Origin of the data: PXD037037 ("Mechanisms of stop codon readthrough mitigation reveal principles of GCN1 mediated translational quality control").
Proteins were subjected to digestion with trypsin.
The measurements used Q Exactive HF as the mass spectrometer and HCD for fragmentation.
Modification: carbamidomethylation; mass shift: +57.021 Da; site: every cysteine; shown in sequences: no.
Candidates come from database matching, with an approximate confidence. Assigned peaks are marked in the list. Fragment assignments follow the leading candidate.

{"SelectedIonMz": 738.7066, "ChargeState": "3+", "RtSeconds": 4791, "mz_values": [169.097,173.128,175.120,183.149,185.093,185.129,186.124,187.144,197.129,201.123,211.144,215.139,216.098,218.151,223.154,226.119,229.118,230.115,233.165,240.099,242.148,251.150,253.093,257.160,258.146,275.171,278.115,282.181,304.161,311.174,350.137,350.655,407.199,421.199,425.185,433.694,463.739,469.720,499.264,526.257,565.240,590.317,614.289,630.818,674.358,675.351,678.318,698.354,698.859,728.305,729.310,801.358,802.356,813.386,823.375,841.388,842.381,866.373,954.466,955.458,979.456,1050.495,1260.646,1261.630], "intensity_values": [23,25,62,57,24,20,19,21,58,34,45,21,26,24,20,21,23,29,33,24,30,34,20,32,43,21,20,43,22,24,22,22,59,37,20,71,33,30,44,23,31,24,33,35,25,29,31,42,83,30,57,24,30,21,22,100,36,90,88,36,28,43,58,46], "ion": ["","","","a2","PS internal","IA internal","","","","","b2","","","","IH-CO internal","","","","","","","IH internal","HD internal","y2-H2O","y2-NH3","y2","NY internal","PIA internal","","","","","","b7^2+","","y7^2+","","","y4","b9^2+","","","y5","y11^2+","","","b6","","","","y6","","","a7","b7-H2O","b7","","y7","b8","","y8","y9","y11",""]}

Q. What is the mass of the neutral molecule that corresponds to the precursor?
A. Subtract 1.00728 from the m/z and multiply the result by 3: 2213.098 Da.

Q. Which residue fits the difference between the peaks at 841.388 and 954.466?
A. Spacing 113.078 -> leucine or isoleucine (L/I), residue mass 113.084.

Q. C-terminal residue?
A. It is lysine (K).

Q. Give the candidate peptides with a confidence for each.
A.
1. LPSEHNYIPIAIHDDSHQK, very high, 99%

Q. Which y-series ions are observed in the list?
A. y2, y4, y5, y6, y7, y8, y9 and y11.

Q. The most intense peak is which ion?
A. It is b7 at m/z 841.388: the first 7 residues (LPSEHNY), charge 1+.

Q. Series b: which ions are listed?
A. b2, b6, b7, b8 and b9.

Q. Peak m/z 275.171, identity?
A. m/z 275.171 = y2; the last 2 residues (QK), charge 1+.